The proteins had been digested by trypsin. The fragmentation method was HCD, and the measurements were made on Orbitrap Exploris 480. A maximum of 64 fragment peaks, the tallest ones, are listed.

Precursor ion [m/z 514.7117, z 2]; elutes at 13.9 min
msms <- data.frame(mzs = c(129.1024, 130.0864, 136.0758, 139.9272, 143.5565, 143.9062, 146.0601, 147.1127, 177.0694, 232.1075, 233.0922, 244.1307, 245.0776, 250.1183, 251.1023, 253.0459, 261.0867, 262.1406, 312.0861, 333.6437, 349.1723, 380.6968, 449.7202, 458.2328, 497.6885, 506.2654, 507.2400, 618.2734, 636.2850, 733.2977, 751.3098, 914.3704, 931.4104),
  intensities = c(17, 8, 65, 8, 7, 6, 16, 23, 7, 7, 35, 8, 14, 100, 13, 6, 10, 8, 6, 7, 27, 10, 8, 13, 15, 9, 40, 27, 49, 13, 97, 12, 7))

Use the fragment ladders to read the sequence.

The 2+ precursor ion, m/z 514.7117, has neutral mass 1027.409 Da.

The y-ion series, read from the C-terminus, with a start of 19.018 (water plus a proton):
y1 147.1127: +128.0949 = K
y2 262.1406: +115.0279 = D
y3 349.1723: +87.0317 = S
y5 507.2400: +158.0677 = possibly A + S, or G + T
y6 636.2850: +129.0450 = E
y7 751.3098: +115.0248 = D
y8 914.3704: +163.0606 = Y
From the last y ion up to MH+: 114.05 = N

Together the steps give NYDE(158.0677 Da)SDK, with each open stretch written as its mass.

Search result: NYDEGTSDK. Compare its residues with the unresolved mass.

- GT: calculated 158.069, observed 158.0677
Whole peptide: calculated 1027.409 Da, measured 1027.409.

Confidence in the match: 99%
Labelled peaks: a2 = 250.1183, y7 = 751.3098, immonium Y = 136.0758, y6 = 636.2850, y5 = 507.2400, y3 = 349.1723, y6-H2O = 618.2734, y1 = 147.1127, y1-H2O = 129.1024, int(DE) = 245.0776, y7-H2O = 733.2977, y8 = 914.3704, b2-NH3 = 261.0867, y2 = 262.1406, y1-NH3 = 130.0864, y2-H2O = 244.1307